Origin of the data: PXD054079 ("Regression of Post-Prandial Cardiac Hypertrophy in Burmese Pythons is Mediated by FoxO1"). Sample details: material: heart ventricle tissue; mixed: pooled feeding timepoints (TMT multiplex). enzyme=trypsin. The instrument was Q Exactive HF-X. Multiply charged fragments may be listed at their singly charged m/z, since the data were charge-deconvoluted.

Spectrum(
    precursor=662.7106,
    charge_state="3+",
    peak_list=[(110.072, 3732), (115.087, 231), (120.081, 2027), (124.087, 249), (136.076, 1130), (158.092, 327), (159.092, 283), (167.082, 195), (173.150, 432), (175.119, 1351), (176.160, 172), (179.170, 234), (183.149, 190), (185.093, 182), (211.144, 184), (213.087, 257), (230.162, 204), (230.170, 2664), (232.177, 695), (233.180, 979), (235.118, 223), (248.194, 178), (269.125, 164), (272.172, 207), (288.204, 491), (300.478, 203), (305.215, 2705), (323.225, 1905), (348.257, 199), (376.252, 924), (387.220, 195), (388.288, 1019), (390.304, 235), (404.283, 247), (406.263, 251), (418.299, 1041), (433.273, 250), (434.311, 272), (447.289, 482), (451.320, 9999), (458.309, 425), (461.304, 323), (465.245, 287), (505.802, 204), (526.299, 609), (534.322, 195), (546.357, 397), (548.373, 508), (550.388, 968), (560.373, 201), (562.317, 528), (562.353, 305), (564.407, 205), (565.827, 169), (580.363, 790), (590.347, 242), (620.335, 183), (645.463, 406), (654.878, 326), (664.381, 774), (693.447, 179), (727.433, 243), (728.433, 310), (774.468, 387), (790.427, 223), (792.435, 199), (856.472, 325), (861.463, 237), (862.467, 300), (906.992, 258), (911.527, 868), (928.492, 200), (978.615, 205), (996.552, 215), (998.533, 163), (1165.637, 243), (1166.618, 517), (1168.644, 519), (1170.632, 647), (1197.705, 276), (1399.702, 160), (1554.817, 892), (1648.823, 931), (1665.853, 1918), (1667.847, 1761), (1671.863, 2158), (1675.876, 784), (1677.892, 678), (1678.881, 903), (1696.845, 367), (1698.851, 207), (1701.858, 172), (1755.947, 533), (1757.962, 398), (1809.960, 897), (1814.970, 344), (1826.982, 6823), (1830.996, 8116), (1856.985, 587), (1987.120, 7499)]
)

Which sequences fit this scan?
(tmtpro)-AAVDEALREFEK(tmtpro)
Probability correct: 99%
Close rivals: nothing close

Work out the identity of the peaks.
120.081 is imm(F) | 305.215 is tag ion | 348.257 is a(1)+ | 376.252 is b(1)+ | 447.289 is b(2)+ | 451.320 is y(1)+ | 546.357 is b(3)+ | 562.353 is y(2)-H2O+ | 565.827 is b(8)++ | 580.363 is y(2)+ | 727.433 is y(3)+ | 790.427 is b(5)+ | 856.472 is y(4)+ | 861.463 is b(6)+

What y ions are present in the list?
y1, y2, y3 and y4.

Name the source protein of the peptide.
Peroxisomal 2,4-dienoyl-CoA reductase [(3E)-enoyl-CoA-producing] (DECR2, A0A9F5IMP0), residues 101 to 112.